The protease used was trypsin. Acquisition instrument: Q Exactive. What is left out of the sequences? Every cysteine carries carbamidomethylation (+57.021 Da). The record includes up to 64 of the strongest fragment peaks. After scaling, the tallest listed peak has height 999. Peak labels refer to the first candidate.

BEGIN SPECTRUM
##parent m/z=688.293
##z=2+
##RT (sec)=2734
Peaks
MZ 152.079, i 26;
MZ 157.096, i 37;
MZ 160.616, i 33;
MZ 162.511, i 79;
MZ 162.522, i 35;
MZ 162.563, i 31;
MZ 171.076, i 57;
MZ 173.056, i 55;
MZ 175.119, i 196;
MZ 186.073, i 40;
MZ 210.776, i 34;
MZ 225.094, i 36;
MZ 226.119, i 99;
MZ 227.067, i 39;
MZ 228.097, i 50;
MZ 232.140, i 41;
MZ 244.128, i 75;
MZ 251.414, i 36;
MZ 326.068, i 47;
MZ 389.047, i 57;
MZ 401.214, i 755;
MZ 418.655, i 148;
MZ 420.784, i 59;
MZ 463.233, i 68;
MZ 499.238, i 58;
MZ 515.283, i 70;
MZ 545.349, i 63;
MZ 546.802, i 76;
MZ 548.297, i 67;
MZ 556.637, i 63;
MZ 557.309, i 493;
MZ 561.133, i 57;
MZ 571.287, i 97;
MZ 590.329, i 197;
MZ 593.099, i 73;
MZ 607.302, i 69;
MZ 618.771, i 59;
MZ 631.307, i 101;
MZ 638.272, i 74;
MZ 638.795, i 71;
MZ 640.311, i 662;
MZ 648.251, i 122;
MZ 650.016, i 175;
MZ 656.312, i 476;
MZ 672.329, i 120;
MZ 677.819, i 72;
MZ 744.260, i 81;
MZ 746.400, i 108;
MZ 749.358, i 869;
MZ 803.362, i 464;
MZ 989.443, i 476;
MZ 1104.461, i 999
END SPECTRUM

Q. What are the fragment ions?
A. 175.119 = y1, 401.214 = y3, 557.309 = y5, 672.329 = y6, 803.362 = y7, 989.443 = y9, 1104.461 = y10, 173.056 = b2, 244.128 = a3, 157.096 = int GV

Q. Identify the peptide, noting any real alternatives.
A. DGVDGEMN(+0.98)GVPER
Match probability: 99%